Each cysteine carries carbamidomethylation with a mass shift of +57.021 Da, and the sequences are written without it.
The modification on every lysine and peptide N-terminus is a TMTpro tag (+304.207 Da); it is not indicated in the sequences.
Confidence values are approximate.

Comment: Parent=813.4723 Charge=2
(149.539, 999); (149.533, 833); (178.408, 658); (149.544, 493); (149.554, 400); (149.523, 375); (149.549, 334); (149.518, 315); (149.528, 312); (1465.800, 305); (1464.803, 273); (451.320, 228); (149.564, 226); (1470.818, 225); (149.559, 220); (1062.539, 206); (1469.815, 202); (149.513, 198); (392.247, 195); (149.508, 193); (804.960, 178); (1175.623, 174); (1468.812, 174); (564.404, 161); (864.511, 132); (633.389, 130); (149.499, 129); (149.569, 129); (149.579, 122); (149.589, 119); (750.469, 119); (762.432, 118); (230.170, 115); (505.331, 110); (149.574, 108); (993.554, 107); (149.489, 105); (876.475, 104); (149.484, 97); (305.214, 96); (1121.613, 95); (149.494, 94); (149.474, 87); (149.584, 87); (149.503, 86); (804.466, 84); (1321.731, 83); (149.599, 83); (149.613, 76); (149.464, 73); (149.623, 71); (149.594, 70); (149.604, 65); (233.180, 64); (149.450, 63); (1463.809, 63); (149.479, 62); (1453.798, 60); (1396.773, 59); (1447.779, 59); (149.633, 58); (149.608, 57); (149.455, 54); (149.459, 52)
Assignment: SIQENGELK
Conf.: confident
Modifications: only the fixed ones
Chemical formula: C58[13C]14H122N14[15N]4O23
Theoretical neutral mass: 1624.9281 Da
Error: +1.2 ppm
Share of listed intensity explained: 20%
Bonds covered: 7 of 8
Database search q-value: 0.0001
From protein: UDP-glucuronic acid decarboxylase 1 (UXS1, Q8NBZ7)
Protein's organism: Homo sapiens
Fragment matches:
| m/z | ion |
|---|---|
| 305.214 | whole tag |
| 392.247 | b1 |
| 451.320 | y1 |
| 505.331 | b2 |
| 564.404 | y2 |
| 633.389 | b3 |
| 750.469 | y4 |
| 762.432 | b4 |
| 804.466 | prec-H2O++ |
| 804.960 | prec-NH3++ |
| 864.511 | y5 |
| 876.475 | b5 |
| 993.554 | y6 |
| 1062.539 | b7 |
| 1121.613 | y7 |
| 1175.623 | b8 |

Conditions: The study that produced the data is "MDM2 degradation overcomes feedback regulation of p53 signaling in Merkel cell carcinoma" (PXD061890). Taxonomy: Homo sapiens. enzyme=trypsin. MS2 spectra: HCD, acquired on Orbitrap Fusion Lumos.